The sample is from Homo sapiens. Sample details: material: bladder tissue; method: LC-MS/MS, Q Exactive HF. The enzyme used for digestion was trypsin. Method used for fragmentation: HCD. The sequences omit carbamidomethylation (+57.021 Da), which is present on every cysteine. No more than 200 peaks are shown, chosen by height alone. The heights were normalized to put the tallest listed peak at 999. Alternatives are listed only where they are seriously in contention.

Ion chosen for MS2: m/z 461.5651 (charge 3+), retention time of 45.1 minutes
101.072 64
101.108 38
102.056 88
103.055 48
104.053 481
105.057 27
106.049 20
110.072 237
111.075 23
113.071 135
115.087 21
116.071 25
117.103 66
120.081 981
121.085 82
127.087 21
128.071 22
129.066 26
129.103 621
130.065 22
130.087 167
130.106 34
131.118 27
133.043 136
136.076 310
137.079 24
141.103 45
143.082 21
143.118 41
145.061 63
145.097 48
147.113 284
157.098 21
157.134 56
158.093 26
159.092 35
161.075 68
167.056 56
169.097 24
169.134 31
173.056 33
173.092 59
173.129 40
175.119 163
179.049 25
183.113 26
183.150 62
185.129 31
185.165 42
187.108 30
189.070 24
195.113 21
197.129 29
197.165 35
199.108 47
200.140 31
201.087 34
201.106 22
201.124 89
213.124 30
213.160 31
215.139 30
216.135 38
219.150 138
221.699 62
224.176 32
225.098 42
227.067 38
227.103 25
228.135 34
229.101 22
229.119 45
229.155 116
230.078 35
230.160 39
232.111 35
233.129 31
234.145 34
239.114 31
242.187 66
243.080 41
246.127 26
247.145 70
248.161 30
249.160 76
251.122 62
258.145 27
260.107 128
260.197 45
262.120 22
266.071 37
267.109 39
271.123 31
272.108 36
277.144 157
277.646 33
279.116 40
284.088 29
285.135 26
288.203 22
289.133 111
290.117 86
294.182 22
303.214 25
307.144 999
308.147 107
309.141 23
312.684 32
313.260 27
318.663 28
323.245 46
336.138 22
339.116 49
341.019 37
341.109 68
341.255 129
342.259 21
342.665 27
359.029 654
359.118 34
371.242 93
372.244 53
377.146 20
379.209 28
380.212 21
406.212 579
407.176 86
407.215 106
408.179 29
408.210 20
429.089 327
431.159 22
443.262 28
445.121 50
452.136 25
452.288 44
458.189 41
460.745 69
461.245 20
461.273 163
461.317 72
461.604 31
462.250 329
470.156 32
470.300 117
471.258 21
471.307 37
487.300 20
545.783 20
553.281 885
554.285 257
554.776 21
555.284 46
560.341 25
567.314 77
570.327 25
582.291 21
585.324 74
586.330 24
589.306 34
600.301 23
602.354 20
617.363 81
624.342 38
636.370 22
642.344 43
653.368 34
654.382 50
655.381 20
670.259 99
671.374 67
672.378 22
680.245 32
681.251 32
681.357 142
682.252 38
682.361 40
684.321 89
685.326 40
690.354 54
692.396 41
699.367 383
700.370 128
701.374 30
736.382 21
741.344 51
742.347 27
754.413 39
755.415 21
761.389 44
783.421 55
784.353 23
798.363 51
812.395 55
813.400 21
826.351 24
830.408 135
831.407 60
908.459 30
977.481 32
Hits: {"KLVEN[Deamidated]GGMFVCK": 0.99}
Modifications: deamidation on N5
Chemical formula: C60H99N15O18S2
Explained intensity: 59%
From protein: Transcription elongation factor SPT5 (SUPT5H, O00267)
Organism: Homo sapiens
Measured neutral mass: 1381.673 Da
Stretches of unproven order: K1-L2
Explained peaks: 147.11 = y1 | 307.14 = y2 | 406.21 = y3 | 553.28 = y4 | 277.14 = y4++ | 684.32 = y5 | 342.67 = y5++ | 741.34 = y6 | 798.36 = y7 | 242.19 = b2 | 341.26 = b3 | 470.30 = b4 | 585.32 = b5 | 642.34 = b6 | 699.37 = b7 | 830.41 = b8 | 977.48 = b9 | 129.10 = y1-H2O | 130.09 = y1-NH3 | 289.13 = y2-H2O | 290.12 = y2-NH3 | 224.18 = b2-H2O | 323.25 = b3-H2O | 452.29 = b4-H2O | 567.31 = b5-H2O | 624.34 = b6-H2O | 681.36 = b7-H2O | 812.40 = b8-H2O | 101.11 = a1 | 313.26 = a3 | 671.37 = a7 | 145.06 = int. N[Deamidated]G-CO | 161.08 = int. GM-CO | 173.06 = int. N[Deamidated]G | 185.17 = int. LV-CO | 189.07 = int. GM | 201.12 = int. VE-CO | 213.16 = int. LV | 219.15 = int. FV-CO | 229.12 = int. VE | 230.08 = int. N[Deamidated]GG | 232.11 = int. VC-CO | 247.15 = int. FV | 251.12 = int. MF-CO | 260.11 = int. VC | 279.12 = int. MF | 336.14 = int. GMF | 359.12 = int. EN[Deamidated]GG | 407.18 = int. FVC | 102.06 = imm E | 104.05 = imm M | 120.08 = imm F | 133.04 = imm C(cam) | 105.06 = imm M 13C | 121.09 = imm F 13C | 130.11 = y1-H2O 13C | 277.65 = y4++ 13C | 308.15 = y2 13C | 342.26 = b3 13C | 407.22 = y3 13C | 408.18 = int. FVC 13C | 471.31 = b4 13C | 554.29 = y4 13C | 555.28 = y4 13C2 | 586.33 = b5 13C | 672.38 = a7 13C | 682.36 = b7-H2O 13C | 685.33 = y5 13C | 700.37 = b7 13C | 701.37 = b7 13C2 | 742.35 = y6 13C | 813.40 = b8-H2O 13C | 831.41 = b8 13C